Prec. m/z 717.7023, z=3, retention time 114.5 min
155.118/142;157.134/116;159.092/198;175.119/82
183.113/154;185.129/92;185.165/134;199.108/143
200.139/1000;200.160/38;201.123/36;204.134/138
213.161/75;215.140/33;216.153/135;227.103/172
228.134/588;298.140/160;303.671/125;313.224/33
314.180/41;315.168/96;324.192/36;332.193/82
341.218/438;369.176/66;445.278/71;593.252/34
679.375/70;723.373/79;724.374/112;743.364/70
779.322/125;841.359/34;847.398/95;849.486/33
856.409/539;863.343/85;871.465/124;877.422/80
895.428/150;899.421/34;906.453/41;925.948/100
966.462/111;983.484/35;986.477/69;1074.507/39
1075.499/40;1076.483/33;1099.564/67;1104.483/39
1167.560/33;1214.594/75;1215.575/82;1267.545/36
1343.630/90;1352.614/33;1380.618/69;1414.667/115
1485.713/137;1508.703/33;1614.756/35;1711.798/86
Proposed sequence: NILVPEAAEDLDGLAYLQGK plus a sodium ion in place of a proton (+21.982 Da), site not determined
Conf.: strong, 90%
Observed mass: 2150.085 Da
Fragment matches: internal LA-28 = 157.134; internal LA = 185.129; internal LV-28 = 185.165; internal PE-28 = 199.108; a2 = 200.139; y2 = 204.134; internal LV = 213.161; internal PE = 227.103; b2 = 228.134; internal PEA = 298.140; a3 = 313.224; y3-18 = 314.180; y3-17 = 315.168; b3-17 = 324.192; y3 = 332.193; b3 = 341.218; internal PEAA = 369.176; y4 = 445.278; y6 = 679.375; y14^2 = 743.364; y16-18^2 = 847.398; y8 = 849.486; y16^2 = 856.409; y9 = 986.477; y10 = 1099.564; y11 = 1214.594; y12 = 1343.630; y13 = 1414.667; y14 = 1485.713; y15 = 1614.756; y16 = 1711.798

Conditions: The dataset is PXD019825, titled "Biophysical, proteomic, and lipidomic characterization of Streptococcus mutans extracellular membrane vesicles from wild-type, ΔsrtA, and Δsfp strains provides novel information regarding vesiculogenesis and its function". Taxon: Streptococcus mutans serotype C. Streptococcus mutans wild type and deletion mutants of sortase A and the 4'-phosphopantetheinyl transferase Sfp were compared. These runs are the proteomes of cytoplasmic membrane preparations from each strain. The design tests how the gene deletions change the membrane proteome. Sample details: material: cytoplasmic membrane; medium: Terleckyj defined medium; genotype: wild type. Enzyme: trypsin. Acquired on Q Exactive HF.